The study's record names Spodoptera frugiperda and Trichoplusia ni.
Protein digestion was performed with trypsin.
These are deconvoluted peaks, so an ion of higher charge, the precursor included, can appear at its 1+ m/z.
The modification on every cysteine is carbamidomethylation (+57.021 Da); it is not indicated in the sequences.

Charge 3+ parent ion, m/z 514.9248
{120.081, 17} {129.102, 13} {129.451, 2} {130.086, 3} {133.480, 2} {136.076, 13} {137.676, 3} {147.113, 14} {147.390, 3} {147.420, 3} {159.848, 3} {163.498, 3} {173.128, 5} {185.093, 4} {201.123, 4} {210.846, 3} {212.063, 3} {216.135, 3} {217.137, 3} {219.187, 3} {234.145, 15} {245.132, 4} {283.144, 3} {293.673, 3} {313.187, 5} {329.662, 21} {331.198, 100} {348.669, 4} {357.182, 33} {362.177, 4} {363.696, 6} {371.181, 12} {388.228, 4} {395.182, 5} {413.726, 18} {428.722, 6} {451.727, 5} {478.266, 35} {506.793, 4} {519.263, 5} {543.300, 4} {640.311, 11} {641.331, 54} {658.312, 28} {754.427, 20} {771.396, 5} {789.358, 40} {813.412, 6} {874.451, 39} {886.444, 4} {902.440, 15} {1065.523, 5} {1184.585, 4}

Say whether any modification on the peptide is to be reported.
None to report.

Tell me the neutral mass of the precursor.
1541.753 Da, which is the difference m/z − 1.00728 multiplied by 3.

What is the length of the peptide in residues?
A total of 12 residues.

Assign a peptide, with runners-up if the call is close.
RKEEDMLYFPSK (0.99)

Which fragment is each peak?
imm. F 120.081 | y1-H2O 129.102 | y1-NH3 130.086 | imm. Y 136.076 | y1 147.113 | internal PS 185.093 | y2-H2O 216.135 | internal ML-CO 217.137 | y2 234.145 | internal ML 245.132 | y3-H2O 313.187 | b5++ 329.662 | y3 331.198 | b6++ 395.182 | b7++ 451.727 | y4 478.266 | b5-H2O 640.311 | y5 641.331 | b5 658.312 | b6 789.358 | a7 874.451 | b7 902.440

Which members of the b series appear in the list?
b5, b6 and b7.